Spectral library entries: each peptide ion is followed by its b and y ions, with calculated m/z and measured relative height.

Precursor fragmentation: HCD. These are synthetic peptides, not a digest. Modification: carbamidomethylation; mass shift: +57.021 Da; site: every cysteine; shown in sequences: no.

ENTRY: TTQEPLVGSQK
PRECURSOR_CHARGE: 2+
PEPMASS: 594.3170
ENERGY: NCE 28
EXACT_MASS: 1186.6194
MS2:
147.1128=2 "y1"
203.1026=15 "b2"
275.1714=2 "y2"
331.1612=6 "b3"
362.2034=3 "y3"
364.7187=11 "y7^2"
419.2249=26 "y4"
460.2038=13 "b4"
493.2693=7 "y9^2"
518.2933=11 "y5"
543.7931=3 "y10^2"
631.3774=4 "y6"
670.3406=1 "b6"
728.4301=100 "y7"
769.4091=2 "b7"
857.4727=30 "y8"
985.5313=23 "y9"
END

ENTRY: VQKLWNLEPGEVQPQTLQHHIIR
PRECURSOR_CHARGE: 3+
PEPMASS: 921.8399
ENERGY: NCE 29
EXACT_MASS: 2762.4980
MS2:
175.1190=22 "y1"
228.1343=52 "b2"
288.2030=15 "y2"
356.2292=11 "b3"
401.2871=15 "y3"
469.3133=48 "b4"
538.3460=26 "y4"
621.8569=37 "y10^2"
655.3926=15 "b5"
675.4049=22 "y5"
685.8862=7 "y11^2"
769.4355=7 "b6"
803.4635=19 "y6"
876.9788=44 "y15^2"
882.5196=11 "b7"
941.5001=11 "y16^2"
1011.5622=19 "b8"
1017.5952=22 "y8"
1145.6538=7 "y9"
1148.1033=11 "y19^2"
1204.6453=7 "y20^2"
1242.7065=100 "y10"
1294.6790=7 "b11"
1370.7651=7 "y11"
1598.8761=7 "y13"
1752.9503=7 "y15"
END

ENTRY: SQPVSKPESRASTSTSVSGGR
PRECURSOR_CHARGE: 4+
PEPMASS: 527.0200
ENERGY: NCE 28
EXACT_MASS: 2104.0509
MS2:
216.0979=16 "b2"
289.1619=3 "y3"
376.1939=11 "y4"
475.2623=3 "y5"
562.2944=2 "y6"
565.2870=2 "y17^3"
598.3098=2 "y18^3"
625.3132=2 "b19^3"
626.8157=3 "y13^2"
630.6607=100 "y19^3"
739.8633=15 "y15^2"
803.9108=2 "y16^2"
815.9052=2 "b16^2"
847.4268=12 "y17^2"
896.9610=1 "y18^2"
END